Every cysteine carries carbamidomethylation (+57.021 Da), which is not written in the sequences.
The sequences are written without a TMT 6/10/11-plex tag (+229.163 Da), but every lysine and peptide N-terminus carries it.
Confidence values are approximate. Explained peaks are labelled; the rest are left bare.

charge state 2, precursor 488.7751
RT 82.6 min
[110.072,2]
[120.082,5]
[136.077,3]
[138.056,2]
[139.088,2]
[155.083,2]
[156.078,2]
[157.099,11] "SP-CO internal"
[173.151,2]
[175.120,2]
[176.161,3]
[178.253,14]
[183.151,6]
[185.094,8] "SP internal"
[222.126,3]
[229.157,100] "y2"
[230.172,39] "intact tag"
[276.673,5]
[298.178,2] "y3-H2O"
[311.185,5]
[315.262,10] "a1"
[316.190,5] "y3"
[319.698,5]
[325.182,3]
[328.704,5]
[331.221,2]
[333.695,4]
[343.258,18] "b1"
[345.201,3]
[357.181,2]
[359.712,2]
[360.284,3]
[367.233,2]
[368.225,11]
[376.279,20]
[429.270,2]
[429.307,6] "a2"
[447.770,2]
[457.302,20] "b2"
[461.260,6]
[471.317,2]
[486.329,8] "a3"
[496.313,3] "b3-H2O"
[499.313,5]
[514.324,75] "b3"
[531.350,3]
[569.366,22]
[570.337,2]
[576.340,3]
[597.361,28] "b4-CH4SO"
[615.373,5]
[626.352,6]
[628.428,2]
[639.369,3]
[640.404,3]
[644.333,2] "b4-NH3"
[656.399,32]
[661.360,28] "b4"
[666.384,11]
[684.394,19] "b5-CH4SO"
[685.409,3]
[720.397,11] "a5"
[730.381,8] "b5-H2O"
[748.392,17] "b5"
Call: LNGM(ox)SPL - 95%
Modifications: oxidation on M4
Chemical formula: C39[13C]4H74N9[15N]O13S
Calculated monoisotopic mass: 975.5262 Da
Error: +9.7 ppm
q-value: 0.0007
Organism: Desulfitobacterium hafniense
Precursor neutral mass: 975.536 Da
Cleavage: one end was not made by the enzyme
Residues the ladder does not order: P6-L7

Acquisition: Taxon: Desulfitobacterium hafniense DCB-2. Experimental condition: strain: DCB-2; material: cells; extract: OFF-Gel peptide fraction; fraction: 06. Digestion of the proteins employed trypsin. Data were collected with HCD fragmentation on Orbitrap Fusion Lumos.